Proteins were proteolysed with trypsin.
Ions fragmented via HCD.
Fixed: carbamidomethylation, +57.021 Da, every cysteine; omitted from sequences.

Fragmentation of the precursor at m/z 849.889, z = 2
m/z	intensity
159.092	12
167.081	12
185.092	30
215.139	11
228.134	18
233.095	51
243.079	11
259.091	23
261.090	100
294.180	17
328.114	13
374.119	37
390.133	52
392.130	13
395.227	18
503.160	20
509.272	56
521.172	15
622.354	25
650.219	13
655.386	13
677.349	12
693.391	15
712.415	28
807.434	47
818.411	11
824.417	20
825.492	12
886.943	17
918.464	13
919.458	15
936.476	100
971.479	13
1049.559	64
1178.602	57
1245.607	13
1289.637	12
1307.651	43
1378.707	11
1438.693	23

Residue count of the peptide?
14 residues in total.

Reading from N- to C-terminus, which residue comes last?
Lysine, symbol K.

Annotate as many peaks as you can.
294.180 is y2; 395.227 is y3; 509.272 is y4; 622.354 is y5; 693.391 is y6; 807.434 is y7; 936.476 is y8; 1049.559 is y9; 1178.602 is y10; 1307.651 is y11; 1438.693 is y12; 261.090 is b2; 392.130 is b3; 521.172 is b4; 650.219 is b5; 918.464 is y8-H2O; 1289.637 is y11-H2O; 243.079 is b2-H2O; 374.119 is b3-H2O; 503.160 is b4-H2O; 233.095 is a2; 228.134 is int(IN); 259.091 is int(EE); 390.133 is int(MEE)

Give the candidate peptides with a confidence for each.
1. EMMEEIENAINTFK	99%

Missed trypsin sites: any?
None were missed.

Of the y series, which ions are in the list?
y2, y3, y4, y5, y6, y7, y8, y9, y10, y11 and y12.

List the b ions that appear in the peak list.
b2, b3, b4 and b5.